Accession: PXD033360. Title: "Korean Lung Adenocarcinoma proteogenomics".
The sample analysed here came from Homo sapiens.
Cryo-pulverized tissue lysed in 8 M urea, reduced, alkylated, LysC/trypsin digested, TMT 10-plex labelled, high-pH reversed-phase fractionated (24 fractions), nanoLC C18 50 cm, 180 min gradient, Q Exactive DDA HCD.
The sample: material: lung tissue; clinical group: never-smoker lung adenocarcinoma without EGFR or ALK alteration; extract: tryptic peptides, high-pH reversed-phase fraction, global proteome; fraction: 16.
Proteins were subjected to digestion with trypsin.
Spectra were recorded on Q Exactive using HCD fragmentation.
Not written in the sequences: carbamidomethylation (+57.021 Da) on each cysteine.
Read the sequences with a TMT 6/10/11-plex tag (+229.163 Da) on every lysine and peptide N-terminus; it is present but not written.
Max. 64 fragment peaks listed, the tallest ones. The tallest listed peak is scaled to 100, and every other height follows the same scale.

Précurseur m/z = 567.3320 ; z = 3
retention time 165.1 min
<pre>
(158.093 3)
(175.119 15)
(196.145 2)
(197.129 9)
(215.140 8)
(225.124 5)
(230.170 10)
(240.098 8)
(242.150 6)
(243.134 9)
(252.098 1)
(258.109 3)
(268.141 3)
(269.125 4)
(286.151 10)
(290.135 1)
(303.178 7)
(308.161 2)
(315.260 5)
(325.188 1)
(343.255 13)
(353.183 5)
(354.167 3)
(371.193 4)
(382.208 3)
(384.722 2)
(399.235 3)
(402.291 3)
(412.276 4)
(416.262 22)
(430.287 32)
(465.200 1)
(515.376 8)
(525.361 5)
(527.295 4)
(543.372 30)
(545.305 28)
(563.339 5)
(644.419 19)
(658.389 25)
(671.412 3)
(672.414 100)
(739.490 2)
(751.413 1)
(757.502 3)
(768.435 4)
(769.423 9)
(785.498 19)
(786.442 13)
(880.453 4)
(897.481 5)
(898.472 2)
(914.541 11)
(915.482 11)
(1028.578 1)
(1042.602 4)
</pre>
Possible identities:
#1 LSLEIEQLELQR	almost certain
Elemental formula: C72[13C]4H131N18[15N]O24
Error: +1.3 ppm
Cleavages seen: 11 of 11
Organism: Homo sapiens
Labelled peaks: y1 = 175.119; y2 = 303.178; y3 = 416.262; y4 = 545.305; y5 = 658.389; y6 = 786.442; y8 = 1028.578; b1 = 343.255; b2 = 430.287; b3 = 543.372; b4 = 672.414; b5 = 785.498; b6 = 914.541; b7 = 1042.602; y1-NH3 = 158.093; y2-NH3 = 286.151; y3-NH3 = 399.235; y4-H2O = 527.295; y6-H2O = 768.435; y6-NH3 = 769.423; y6-H2O 2+ = 384.722; y7-H2O = 897.481; y7-NH3 = 898.472; b2-H2O = 412.276; b3-H2O = 525.361; a1 = 315.260; a2 = 402.291; a3 = 515.376; a4 = 644.419; a5 = 757.502; LE-CO internal = 215.140; LE-H2O internal = 225.124; EQ-H2O internal = 240.098; QL internal = 242.150; LE internal = 243.134; EQ internal = 258.109; IEQ-H2O internal = 353.183; IEQ internal = 371.193; tag ion = 230.170